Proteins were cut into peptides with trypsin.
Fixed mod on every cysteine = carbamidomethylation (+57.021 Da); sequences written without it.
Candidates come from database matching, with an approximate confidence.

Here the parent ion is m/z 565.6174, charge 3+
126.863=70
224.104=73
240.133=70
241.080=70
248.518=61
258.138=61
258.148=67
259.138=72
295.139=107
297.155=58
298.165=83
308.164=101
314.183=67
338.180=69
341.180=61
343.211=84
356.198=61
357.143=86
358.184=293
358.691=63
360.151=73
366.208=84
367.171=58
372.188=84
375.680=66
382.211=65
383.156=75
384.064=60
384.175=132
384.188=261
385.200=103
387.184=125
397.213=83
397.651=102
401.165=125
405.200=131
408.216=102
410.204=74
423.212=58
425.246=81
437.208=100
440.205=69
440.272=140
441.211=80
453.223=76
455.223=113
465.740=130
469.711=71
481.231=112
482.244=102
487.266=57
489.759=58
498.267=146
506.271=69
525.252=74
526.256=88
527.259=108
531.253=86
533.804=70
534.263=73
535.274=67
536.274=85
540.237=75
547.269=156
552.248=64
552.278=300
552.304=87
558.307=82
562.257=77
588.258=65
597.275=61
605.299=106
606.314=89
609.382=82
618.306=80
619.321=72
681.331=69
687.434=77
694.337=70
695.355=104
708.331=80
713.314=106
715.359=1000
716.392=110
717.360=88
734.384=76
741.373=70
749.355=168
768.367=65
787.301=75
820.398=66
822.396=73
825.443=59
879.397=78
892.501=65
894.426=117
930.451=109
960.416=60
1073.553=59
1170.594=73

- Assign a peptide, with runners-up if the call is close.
  AAPGSAAPAAGSAPAAAEEK (99%)

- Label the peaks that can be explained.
  405.200 (y3), 547.269 (y5), 618.306 (y6), 715.359 (y7), 358.184 (y7^2), 930.451 (y10), 240.133 (b3), 297.155 (b4), 384.188 (b5), 455.223 (b6), 526.256 (b7), 822.396 (b11), 258.148 (y2-H2O), 387.184 (y3-H2O), 768.367 (y18-NH3^2), 437.208 (b6-H2O), 605.299 (b8-H2O), 498.267 (a7), 401.165 (internal-AAEE)

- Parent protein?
  Large ribosomal subunit protein P2 (RPLP2, P05387), residues 75 to 94.